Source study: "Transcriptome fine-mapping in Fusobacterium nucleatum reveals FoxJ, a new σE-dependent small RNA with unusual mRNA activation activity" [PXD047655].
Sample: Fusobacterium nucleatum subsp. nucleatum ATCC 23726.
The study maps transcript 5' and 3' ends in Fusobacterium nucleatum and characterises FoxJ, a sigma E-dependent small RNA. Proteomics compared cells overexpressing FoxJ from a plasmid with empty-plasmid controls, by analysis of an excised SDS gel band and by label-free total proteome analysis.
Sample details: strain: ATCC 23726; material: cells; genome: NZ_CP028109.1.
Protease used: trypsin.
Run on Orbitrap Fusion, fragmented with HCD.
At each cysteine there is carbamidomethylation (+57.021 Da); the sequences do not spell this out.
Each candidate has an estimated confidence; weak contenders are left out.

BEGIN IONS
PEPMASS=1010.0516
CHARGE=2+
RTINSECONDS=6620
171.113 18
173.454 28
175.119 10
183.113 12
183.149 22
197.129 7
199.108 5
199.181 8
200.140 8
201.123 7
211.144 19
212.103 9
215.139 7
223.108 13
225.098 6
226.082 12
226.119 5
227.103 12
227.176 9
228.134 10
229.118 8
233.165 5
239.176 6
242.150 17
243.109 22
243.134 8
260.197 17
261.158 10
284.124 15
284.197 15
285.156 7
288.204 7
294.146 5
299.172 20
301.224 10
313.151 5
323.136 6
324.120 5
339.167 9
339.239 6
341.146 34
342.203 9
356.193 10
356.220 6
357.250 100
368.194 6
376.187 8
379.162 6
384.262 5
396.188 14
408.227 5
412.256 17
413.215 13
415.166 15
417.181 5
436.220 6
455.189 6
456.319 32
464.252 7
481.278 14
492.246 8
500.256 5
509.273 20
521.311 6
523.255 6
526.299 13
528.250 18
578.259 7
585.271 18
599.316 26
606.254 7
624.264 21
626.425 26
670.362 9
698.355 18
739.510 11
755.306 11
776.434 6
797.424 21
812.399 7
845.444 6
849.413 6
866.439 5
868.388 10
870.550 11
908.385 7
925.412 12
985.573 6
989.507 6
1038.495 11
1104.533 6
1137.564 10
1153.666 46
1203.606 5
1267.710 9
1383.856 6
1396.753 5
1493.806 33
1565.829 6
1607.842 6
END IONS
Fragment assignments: {"y2 +LK": 260.197, "y3 +P": 357.250, "y4 +V": 456.319, "y6 +GI": 626.425, "y7 +I": 739.510, "y8 +M": 870.550, "y9 +D": 985.573, "y11 +PA": 1153.666, "y12 +N": 1267.710, "y13 +E": 1396.753, "y14 +P": 1493.806, "y15 +N": 1607.842, "b2 +IG": 171.113, "b3 +L": 284.197, "b4 +Q": 412.256, "b5 +N": 526.299, "b8 +PEN": 866.439, "y3-H2O": 339.239, "b5-NH3": 509.273, "b8-NH3": 849.413, "a4": 384.262, "internal PAD": 284.124, "internal GLQ": 299.172, "internal NPE-H2O": 323.136, "internal NPE": 341.146, "internal LQN": 356.193, "internal GLQN": 413.215, "internal PADM": 415.166, "internal DMIG": 417.181, "internal NPEN": 455.189, "internal PADMI": 528.250, "internal PADMIG": 585.271, "internal PENPAD": 624.264}
Call: IGLQNPENPADMIGIVPLK
Probability correct: 99%
Modified residues: none; Chemical formula: C90H151N23O27S; Monoisotopic mass: 2018.0870 Da; Precursor error: +0.8 ppm; From protein: FAD:protein FMN transferase (HMPREF0397_1843, D5RF58); Protein's organism: Fusobacterium nucleatum